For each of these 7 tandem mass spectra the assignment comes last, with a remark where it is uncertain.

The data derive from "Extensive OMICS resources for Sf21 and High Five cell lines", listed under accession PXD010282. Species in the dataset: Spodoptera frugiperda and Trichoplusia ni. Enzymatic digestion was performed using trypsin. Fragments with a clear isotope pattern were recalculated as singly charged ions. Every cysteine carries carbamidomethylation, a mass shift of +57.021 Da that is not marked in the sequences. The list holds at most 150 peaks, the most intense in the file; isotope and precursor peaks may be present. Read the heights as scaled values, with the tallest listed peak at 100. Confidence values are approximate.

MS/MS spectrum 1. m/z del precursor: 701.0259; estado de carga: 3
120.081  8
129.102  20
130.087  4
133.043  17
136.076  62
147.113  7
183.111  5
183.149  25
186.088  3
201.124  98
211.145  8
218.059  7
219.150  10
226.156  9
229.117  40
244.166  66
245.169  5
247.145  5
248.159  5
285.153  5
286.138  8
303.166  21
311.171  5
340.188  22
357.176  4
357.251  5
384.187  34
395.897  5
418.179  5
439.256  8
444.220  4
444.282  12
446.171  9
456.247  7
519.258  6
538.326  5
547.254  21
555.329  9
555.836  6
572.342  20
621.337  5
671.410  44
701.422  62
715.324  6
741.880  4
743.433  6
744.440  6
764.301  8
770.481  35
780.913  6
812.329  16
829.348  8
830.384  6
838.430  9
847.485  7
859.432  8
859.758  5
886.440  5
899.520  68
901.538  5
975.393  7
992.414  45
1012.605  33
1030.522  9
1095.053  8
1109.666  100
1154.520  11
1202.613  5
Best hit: DLGCPTANYPLEVVQSLPK
Certainty: very high, 99%
PTMs: only the fixed ones
Molecular formula: C93H149N23O30S
Measured neutral mass: 2100.056 Da
Residues whose order the peaks leave open: D1-L2, P5-N8
What each peak is: y1-H2O (129.102), y1-NH3 (130.087), immonium C(cam) (133.043), immonium Y (136.076), y1 (147.113), internal PL-CO (183.149), internal AN (186.088), a2 (201.124), internal PL (211.145), internal GC (218.059), y2-H2O (226.156), b2 (229.117), y2 (244.166), y2 isotope (245.169), b3 (286.138), internal PLE (340.188), y3 (357.251), internal PTAN (384.187), a4 (418.179), internal PLEV (439.256), y4 (444.282), b4 (446.171), internal EVVQ (456.247), internal PLEVV (538.326), internal PTANY (547.254), y10++ (555.329), y5 (572.342), y6 (671.410), y7 (770.481), b8-NH3 (812.329), b8 (829.348), y8 (899.520), b9-NH3 (975.393), b9 (992.414), y9 (1012.605), y10 (1109.666)

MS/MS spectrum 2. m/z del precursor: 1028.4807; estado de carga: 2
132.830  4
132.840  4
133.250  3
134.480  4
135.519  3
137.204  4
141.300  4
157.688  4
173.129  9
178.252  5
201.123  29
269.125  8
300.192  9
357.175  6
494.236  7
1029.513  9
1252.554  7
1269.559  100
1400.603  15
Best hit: TVVLDQMPGNMQTFEMSK
Certainty: high, 90%
PTMs: none
Molecular formula: C87H142N22O29S3
Source protein: DNA replication complex GINS protein SLD5 (LOC113492695, A0A7E5VCT8)
Protein's organism: Trichoplusia ni
Measured neutral mass: 2054.947 Da
Residues whose order the peaks leave open: T1-V2, L4-Q6, P8-K18
What each peak is: a2 (173.129), b2 (201.123), internal PGN (269.125), b3 (300.192), internal LDQ (357.175), y11 (1269.559), y12 (1400.603)

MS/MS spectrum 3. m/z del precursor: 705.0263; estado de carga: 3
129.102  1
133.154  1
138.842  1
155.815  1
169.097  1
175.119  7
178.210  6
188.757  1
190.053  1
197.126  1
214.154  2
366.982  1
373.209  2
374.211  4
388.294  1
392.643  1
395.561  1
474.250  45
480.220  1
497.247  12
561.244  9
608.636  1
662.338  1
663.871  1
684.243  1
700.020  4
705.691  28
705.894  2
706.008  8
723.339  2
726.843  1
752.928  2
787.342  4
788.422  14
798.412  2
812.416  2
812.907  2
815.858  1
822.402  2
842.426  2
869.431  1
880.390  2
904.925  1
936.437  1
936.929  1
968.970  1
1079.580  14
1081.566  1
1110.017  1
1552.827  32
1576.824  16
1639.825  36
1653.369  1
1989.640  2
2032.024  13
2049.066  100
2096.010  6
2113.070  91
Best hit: RAM[+15.9949]ADPEVQQILRDPAMR
Certainty: low, 60%
Next best: other [low, 40%]
Measured neutral mass: 2112.057 Da
What each peak is: y1 (175.119), y4 (474.250), b5-CH4SO (497.247), b5 (561.244), y11++ (663.871), b7-CH4SO (723.339), b7 (787.342), y13 (1552.827), b14 (1639.825), parent (2113.070)

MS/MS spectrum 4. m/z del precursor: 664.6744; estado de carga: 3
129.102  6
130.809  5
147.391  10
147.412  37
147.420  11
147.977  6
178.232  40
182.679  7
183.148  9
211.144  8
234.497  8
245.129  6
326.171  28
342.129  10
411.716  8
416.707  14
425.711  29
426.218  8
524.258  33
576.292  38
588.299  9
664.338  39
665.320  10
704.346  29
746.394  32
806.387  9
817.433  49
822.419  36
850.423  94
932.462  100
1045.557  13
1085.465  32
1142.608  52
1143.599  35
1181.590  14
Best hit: RTHEPTQPLDAGLGMNVR
Certainty: high, 90%
PTMs: none
Molecular formula: C83H138N28O27S
Measured neutral mass: 1991.001 Da
Residues whose order the peaks leave open: R1-E4, P5-Q7, G12-L13, G14-R18
What each peak is: internal PL-CO (183.148), internal PL (211.144), internal PLD (326.171), b7-H2O++ (416.707), b7++ (425.711), b4 (524.258), y5 (576.292), b10++ (588.299), b6-H2O (704.346), y7 (746.394), y8 (817.433), a7 (822.419), b7 (850.423), y9 (932.462), y10 (1045.557), y11 (1142.608)

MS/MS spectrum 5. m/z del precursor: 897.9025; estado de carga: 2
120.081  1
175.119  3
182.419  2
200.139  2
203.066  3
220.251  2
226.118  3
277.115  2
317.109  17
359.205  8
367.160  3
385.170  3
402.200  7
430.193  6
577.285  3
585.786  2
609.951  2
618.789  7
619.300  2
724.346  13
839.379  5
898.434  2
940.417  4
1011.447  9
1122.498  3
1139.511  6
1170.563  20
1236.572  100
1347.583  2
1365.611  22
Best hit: SDNIEPQATDFSMPSR
Certainty: very high, 99%
PTMs: none
Molecular formula: C74H115N21O29S
Source protein: MPN domain-containing protein CG4751 (LOC113493501, A0A7E5VG80)
Protein's organism: Trichoplusia ni
Measured neutral mass: 1793.790 Da
Residues whose order the peaks leave open: S1-D2, S12-M13, P14-S15
What each peak is: immonium F (120.081), y1 (175.119), b2 (203.066), internal PQ (226.118), b3 (317.109), y3 (359.205), a4 (402.200), b4 (430.193), y5 (577.285), y11++ (618.789), y6 (724.346), y7 (839.379), y8 (940.417), y9 (1011.447), y10-NH3 (1122.498), y10 (1139.511), y11 (1236.572), y12 (1365.611)

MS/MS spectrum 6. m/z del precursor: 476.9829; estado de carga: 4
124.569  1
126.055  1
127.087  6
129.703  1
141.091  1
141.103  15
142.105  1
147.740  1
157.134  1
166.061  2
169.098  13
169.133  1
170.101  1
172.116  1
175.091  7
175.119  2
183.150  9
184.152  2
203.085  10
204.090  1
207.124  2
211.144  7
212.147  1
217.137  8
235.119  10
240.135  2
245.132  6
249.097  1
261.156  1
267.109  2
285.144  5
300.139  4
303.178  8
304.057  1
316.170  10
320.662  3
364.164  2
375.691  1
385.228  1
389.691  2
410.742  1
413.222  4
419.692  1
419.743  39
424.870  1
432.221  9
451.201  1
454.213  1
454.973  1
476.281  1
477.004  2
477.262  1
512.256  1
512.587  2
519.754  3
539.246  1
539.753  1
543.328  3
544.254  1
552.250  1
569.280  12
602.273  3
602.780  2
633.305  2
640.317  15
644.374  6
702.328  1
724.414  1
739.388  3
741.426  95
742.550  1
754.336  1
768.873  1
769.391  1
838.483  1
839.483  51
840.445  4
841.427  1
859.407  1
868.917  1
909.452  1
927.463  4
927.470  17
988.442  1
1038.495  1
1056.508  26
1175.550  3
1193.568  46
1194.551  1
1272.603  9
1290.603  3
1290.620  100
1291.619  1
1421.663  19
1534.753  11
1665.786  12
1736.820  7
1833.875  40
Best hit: APAMLMPHESTVAHEQR
Certainty: very high, 99%
PTMs: none
Molecular formula: C80H129N25O25S2
Measured neutral mass: 1903.902 Da
Residues whose order the peaks leave open: S10-T11
What each peak is: a2 (141.103), a2 isotope (142.105), b2 (169.098), b2 isotope (170.101), internal AM-CO (175.091), y1 (175.119), internal AM (203.085), internal AM isotope (204.090), internal PH-CO (207.124), internal ML-CO (217.137), internal PH (235.119), b3 (240.135), internal ML (245.132), internal HE-H2O (249.097), internal HE (267.109), y4++ (285.144), internal PAM (300.139), y2 (303.178), internal AML (316.170), y5++ (320.662), internal PHE (364.164), internal PAML (413.222), y3 (432.221), y13+++ (512.256), y9-H2O++ (519.754), y4-NH3 (552.250), y4 (569.280), b12++ (633.305), y5 (640.317), y12-H2O++ (702.328), y6 (739.388), y15++ (868.917), y8-H2O (909.452), y8 (927.463), y9-H2O (1038.495), y9 (1056.508), y10-H2O (1175.550), y10 (1193.568), y11-H2O (1272.603), y11 (1290.620), y11 isotope (1291.619), y12 (1421.663), y13 (1534.753), y14 (1665.786), y15 (1736.820), y16 (1833.875)

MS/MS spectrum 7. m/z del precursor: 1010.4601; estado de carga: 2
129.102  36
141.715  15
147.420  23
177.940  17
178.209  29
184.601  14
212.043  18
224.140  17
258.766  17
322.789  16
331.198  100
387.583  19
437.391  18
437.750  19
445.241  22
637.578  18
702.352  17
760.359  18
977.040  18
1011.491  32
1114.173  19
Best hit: LTKQDDSDDELEWNPSK
Certainty: low, 60%
Next best: other [low, 40%]
Measured neutral mass: 2018.906 Da
What each peak is: y1-H2O (129.102), y3 (331.198), y4 (445.241), y6 (760.359)